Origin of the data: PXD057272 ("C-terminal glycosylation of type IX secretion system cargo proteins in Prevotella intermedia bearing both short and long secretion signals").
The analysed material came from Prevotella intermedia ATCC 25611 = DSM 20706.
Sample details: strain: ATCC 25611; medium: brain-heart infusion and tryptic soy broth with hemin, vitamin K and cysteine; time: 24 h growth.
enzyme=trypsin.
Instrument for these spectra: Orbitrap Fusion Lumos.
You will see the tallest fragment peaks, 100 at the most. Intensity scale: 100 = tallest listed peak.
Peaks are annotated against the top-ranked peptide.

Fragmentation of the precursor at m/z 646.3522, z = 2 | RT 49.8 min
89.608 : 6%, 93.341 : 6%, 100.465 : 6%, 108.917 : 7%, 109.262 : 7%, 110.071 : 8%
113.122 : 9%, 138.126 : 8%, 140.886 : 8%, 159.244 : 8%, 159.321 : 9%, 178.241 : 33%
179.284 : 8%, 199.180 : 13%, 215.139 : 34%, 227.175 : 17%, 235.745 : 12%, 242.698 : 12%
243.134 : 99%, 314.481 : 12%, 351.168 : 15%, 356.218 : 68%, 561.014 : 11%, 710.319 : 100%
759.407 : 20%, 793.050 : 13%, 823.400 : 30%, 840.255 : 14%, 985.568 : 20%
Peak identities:
  351.168 y3 +M[+15.9949]GK
  710.319 y6 +PDF
  823.400 y7 +I
  243.134 b2 +IE
  356.218 b3 +L
  759.407 y7-CH4SO
  985.568 y9-CH4SO
  215.139 a2
  199.180 LL-CO internal
  227.175 LL internal
Assignment: IELLIPDFM[+15.9949]GK
Match probability: 0.99
Mods: oxidation on M9
Theoretical neutral mass: 1290.6894 Da
Mass error: +0.4 ppm
Matched intensity: 67%
Backbone bonds with an ion: 5 of 10
Organism: Prevotella intermedia
Residues the ladder does not order: I1-E2, P6-F8, M9-K11